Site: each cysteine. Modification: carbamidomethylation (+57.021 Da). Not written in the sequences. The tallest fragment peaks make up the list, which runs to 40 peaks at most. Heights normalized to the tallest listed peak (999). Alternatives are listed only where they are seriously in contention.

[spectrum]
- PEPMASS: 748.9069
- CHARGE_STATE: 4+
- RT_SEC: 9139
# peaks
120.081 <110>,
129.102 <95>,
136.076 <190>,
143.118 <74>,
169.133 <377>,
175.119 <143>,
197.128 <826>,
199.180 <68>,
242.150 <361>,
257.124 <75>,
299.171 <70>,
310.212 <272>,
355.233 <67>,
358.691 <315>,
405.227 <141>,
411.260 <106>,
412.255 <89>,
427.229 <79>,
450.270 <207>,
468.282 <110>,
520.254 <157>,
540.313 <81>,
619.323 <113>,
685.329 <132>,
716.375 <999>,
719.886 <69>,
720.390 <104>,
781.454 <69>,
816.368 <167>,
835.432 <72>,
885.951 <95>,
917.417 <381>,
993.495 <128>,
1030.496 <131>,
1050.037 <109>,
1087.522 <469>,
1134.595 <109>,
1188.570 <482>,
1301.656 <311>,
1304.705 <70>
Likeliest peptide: GALIGINAAILSQTGGNHGIGFTIPVDMVR
Match confidence: 99%
PTMs: none
Formula: C132H218N38O39S
Monoisotopic mass: 2991.5964 Da
Mass error: +0.7 ppm
Matched intensity: 46%
Bond coverage: 15 of 29
Order not shown by the fragments: G1-L3, I6-A9, S12-Q13, G15-H18, G19-I20, G21-I24, M28-V29
Ions assigned: 716.375 y6+, 242.150 b3+, 358.691 y6++, 310.212 int. IPV, 520.254 y4+, 175.119 y1+, 405.227 y3+, 993.495 y19++, 619.323 y5+, 120.081 immonium F, 1050.037 y20++, 1134.595 y10+, 411.260 int. TIPV, 885.951 y17++, 412.255 b5+, 257.124 int. NAA, 835.432 y16++, 1304.705 y12+, 299.171 int. INA, 781.454 b9+, 355.233 b4+

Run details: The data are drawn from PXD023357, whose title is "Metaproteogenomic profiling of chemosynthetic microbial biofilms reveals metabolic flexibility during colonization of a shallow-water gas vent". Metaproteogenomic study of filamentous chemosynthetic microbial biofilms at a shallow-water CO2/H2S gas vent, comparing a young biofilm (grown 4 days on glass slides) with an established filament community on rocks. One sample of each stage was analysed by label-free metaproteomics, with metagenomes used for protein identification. Recorded for this sample: organism: microbial mat metagenome (Epsilon- and Gammaproteobacteria); material: filamentous microbial biofilm; setting: shallow-water marine gas vent, about 3 m depth; extract: total protein, Laemmli buffer and urea, in-gel trypsin digest; method: label-free nanoLC-MS/MS, C18, Q Exactive HF, data-dependent acquisition. Cleavage enzyme: trypsin.